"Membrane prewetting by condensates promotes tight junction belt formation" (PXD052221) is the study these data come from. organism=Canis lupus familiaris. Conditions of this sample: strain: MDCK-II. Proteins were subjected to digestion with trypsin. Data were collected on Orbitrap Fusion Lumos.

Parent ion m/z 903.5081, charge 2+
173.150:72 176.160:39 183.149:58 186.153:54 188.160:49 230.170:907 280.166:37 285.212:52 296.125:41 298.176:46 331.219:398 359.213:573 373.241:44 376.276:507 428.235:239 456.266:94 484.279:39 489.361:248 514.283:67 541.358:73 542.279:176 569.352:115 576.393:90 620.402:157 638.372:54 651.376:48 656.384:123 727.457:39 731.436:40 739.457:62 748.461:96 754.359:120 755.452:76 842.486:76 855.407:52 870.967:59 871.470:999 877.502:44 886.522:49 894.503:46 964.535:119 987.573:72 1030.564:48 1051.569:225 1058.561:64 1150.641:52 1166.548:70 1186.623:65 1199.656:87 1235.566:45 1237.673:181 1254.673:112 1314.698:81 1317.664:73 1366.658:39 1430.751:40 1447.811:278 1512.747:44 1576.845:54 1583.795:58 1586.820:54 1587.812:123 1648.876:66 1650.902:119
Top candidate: [+229.1629]-EPISVSSEQMLK[+229.1629] (99%)
Elemental formula: C73[13C]8H138N16[15N]2O25S; Precursor mass error: +0.3 ppm; Matched intensity: 59%; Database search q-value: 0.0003; Source protein: Carbonic anhydrase (CA2, A0A8C0MM32); Protein's organism: Canis lupus; Neutral mass: 1805.002 Da; Residues whose order the peaks leave open: none
Interpreted peaks: intact tag (230.17), int. PIS-H2O (280.17), int. PIS (298.18), a1 (331.22), b1 (359.21), y1 (376.28), b2 (456.27), int. PISVS (484.28), y2 (489.36), a3 (541.36), b3 (569.35), y3 (620.40), b4-H2O (638.37), b4 (656.38), a5 (727.46), y4-NH3 (731.44), y4 (748.46), b5 (755.45), b6 (842.49), y5 (877.50), p-H2O^2 (894.50), y6 (964.54), a8 (1030.56), y7 (1051.57), b8 (1058.56), y8 (1150.64), b9 (1186.62), y9 (1237.67), b10 (1317.66), b11 (1430.75), y11 (1447.81)